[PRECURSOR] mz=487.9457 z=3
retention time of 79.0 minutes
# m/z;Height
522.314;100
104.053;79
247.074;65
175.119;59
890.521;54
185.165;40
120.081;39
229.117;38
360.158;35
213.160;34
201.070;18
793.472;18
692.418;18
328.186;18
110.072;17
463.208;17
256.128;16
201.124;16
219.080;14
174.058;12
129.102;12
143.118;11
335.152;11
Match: MDLVLPTGLPLHR
Confidence: near certain, 99%
Alternative assignments: nothing close
Modified residues: none
Molecular formula: C66H112N18O17S
Monoisotopic mass: 1460.8174 Da
Precursor mass error: -1.4 ppm
Explained intensity: 84%
Backbone bonds with an ion: 7 of 12
Observed mass: 1460.815 Da
Order not shown by the fragments: M1-D2, V4-L5, G8-L9, P10-H12
Fragment ions: imm. M 104.053, imm. H 110.072, y(1) 175.119, int. LV-CO 185.165, int. DL-CO 201.124, int. LV 213.160, a(2) 219.080, int. DL 229.117, b(2) 247.074, int. PTG 256.128, int. DLV 328.186, b(3) 360.158, y(4) 522.314, y(6) 692.418, y(7) 793.472, y(8) 890.521

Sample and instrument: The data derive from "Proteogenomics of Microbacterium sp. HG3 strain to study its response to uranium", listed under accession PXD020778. Biological source: Microbacterium sp. The sample: strain: HG3. Proteolytic enzyme: trypsin. Measured on Q Exactive HF.